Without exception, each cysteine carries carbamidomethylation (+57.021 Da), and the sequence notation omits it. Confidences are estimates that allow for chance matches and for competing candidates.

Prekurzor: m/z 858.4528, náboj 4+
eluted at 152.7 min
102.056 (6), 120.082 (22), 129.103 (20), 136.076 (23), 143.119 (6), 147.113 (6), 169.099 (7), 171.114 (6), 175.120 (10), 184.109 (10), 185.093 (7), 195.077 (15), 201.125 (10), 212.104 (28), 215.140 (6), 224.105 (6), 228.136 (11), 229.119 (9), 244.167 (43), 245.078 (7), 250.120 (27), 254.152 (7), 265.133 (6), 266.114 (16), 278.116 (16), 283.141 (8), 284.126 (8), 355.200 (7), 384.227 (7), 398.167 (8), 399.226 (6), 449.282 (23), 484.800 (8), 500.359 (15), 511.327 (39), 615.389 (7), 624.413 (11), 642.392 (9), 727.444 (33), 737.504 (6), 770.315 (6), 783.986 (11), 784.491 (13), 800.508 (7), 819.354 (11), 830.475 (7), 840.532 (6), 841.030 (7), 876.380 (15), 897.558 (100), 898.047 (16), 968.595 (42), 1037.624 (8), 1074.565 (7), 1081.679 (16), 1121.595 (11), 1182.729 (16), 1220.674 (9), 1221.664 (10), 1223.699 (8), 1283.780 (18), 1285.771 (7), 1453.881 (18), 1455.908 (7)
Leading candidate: NPADYDKINFDDEVDLIGLTTLAPGKDVILR (99%)
Mass error: +4.5 ppm | Matched intensity: 68% | Backbone bonds with an ion: 16 of 30 | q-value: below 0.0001 | Observed mass: 3429.782 Da | Order not shown by the fragments: N1-P2, Y5-V14, G18-L19, G25-K26, V28-L30
Peak labels: 175.120 -> y1, 500.359 -> y4, 615.389 -> y5, 800.508 -> y7, 897.558 -> y8, 449.282 -> y8^2+, 968.595 -> y9, 484.800 -> y9^2+, 1081.679 -> y10, 1182.729 -> y11, 1283.780 -> y12, 642.392 -> y12^2+, 1453.881 -> y14, 727.444 -> y14^2+, 783.986 -> y15^2+, 840.532 -> y16^2+, 898.047 -> y17^2+, 212.104 -> b2, 283.141 -> b3, 398.167 -> b4, 876.380 -> b15^2+, 195.077 -> b2-NH3, 265.133 -> b3-H2O, 266.114 -> b3-NH3, 184.109 -> a2, 143.119 -> internal-IG-CO, 169.099 -> internal-PA, 171.114 -> internal-IG, 201.125 -> internal-EV-CO, 215.140 -> internal-LT, 228.136 -> internal-IN, 229.119 -> internal-EV, 245.078 -> internal-DE, 284.126 -> internal-PAD, 399.226 -> internal-DLIG, 102.056 -> imm E, 120.082 -> imm F, 136.076 -> imm Y, 784.491 -> y15^2+ iso1, 841.030 -> y16^2+ iso1
Probably co-isolated: NYSEWNWILPGIPK/2 at m/z 858.95, with 147.113 -> y1, 244.167 -> y2, 278.116 -> b2, 511.327 -> y5, 624.413 -> y6, 1037.624 -> y9, 1223.699 -> y10

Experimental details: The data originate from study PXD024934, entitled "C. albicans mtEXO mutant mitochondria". In terms of species, the sample is from Candida albicans. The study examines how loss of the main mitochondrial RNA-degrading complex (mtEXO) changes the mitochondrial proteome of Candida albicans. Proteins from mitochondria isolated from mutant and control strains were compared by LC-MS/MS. Experimental condition: material: isolated mitochondria; extract: FASP trypsin digest. Cleaved with trypsin. Spectra were recorded on LTQ Orbitrap Elite using HCD fragmentation.